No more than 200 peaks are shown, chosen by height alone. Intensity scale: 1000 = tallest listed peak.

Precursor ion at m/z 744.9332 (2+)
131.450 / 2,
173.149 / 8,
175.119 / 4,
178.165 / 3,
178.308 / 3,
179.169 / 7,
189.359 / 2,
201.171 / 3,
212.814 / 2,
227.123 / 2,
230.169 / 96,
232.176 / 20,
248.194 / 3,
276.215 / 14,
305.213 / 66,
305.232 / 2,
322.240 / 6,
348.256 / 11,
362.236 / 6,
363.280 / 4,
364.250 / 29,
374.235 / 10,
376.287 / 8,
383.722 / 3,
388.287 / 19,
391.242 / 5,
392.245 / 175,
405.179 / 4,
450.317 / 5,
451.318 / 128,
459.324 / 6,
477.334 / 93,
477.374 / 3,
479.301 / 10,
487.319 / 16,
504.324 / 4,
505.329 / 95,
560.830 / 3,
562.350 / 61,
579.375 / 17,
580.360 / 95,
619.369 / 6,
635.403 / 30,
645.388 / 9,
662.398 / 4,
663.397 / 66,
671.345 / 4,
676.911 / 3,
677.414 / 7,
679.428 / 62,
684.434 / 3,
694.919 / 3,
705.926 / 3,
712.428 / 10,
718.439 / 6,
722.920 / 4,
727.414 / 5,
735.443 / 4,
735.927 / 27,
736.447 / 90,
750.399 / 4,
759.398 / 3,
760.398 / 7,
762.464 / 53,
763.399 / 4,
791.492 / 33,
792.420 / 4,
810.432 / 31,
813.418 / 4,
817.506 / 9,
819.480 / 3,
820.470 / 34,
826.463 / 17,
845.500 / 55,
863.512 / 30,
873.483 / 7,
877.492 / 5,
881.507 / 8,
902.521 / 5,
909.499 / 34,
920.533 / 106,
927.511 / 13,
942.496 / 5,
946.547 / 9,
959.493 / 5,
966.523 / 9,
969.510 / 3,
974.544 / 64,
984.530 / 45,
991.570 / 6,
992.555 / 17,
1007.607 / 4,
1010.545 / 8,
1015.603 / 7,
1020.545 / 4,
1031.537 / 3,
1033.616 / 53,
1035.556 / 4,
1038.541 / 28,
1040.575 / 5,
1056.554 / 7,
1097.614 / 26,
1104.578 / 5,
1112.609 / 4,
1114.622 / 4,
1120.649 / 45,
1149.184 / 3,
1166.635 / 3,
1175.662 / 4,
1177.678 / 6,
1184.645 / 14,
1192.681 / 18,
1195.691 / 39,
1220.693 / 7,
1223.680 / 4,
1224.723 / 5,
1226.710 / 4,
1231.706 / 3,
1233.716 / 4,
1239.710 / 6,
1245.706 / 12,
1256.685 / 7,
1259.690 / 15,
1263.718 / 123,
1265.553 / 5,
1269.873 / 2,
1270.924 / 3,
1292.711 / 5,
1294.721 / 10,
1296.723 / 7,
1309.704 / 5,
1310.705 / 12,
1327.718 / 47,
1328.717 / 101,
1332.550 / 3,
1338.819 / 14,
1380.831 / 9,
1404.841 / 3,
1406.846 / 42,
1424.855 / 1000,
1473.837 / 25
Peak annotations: y1 +K[TMTpro] at 451.318; y2 +E at 580.360; y3 +V at 679.428; y4 +M[Oxidation] at 826.463; y5 +T at 927.511; y6 +G at 984.530; y7 +I at 1097.614; b1 +[TMTpro]-S at 392.245; b2 +I at 505.329; b3 +G at 562.350; b4 +T at 663.397; b5 +M[Oxidation] at 810.432; b6 +V at 909.499; b7 +E at 1038.541; y3-NH3 at 662.398; y4-CH4SO at 762.464; y5-CH4SO at 863.512; y6-CH4SO at 920.533; y6-H2O at 966.523; y7-CH4SO at 1033.616; b2-H2O at 487.319; b4-H2O at 645.388; b5-H2O at 792.420; b6-CH4SO at 845.500; b7-CH4SO at 974.544; a1 at 364.250; a2 at 477.334; a4 at 635.403; a6 at 881.507; a7 at 1010.545; p-H2O 2+ at 735.927; GTM[Oxidation]V internal at 405.179; tag ion at 305.213
Candidate: [TMTpro]-SIGTM[Oxidation]VEK[TMTpro] - 0.99
Modified residues: a TMTpro tag on the N-terminus, oxidation on M5 and a TMTpro tag on K8
Molecular formula: C52[13C]14H115N11[15N]4O20S
Calculated mass: 1487.8515 Da
Intensity explained: 41%
Bond coverage: 7 of 7
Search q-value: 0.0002
Species: Mus musculus
Observed mass: 1487.852 Da
Order not fixed by the main ion series: none

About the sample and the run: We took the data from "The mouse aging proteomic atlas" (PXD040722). The biological material was derived from Mus musculus. The sample: strain: C57BL/6J; genotype: wild type; mixed in run: ages 6, 15, 24 and 30 months. Proteins were cut into peptides with trypsin. Analysis was carried out on Orbitrap Fusion Lumos.